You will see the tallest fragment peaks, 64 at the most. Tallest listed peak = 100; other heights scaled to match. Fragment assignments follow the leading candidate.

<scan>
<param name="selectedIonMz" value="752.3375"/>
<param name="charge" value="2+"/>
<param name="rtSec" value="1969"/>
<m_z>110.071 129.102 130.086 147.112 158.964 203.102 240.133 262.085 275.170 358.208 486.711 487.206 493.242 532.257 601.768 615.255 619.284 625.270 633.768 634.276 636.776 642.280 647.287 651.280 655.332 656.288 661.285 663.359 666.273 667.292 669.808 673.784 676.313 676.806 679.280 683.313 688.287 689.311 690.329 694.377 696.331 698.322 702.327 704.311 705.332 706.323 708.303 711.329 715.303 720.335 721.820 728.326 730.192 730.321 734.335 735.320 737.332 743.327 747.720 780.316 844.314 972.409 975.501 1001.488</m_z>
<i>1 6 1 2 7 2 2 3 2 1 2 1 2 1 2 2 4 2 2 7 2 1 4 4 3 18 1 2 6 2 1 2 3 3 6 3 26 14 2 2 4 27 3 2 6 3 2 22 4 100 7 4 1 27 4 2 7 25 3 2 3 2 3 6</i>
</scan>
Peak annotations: 147.11 y1 +K, 275.17 y3 +AG, 493.24 y5 +AM(ox), 844.31 y8 +PSE(ca), 972.41 y9 +K, 486.71 y9^2, 651.28 y12^2 +SLE, 203.10 b2 +TT, 532.26 b5 +SLE, 615.26 b11^2, 679.28 b13^2 +AG, 129.10 y1-H2O, 130.09 y1-NH3, 358.21 y4-CH4SO, 780.32 y8-CH4SO, 619.28 y12-CH4SO^2, 642.28 y12-H2O^2, 720.34 parent-CH4SO^2, 743.33 parent-H2O^2
Interpretation: TTSLEKPSEAM(ox)AGK with a calcium ion in place of two protons (+37.947 Da) (unlocalised), low

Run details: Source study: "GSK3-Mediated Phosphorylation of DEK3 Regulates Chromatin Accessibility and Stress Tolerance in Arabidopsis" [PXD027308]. Species sampled: Arabidopsis thaliana. The digest was prepared with trypsin. Acquired on Q Exactive with HCD.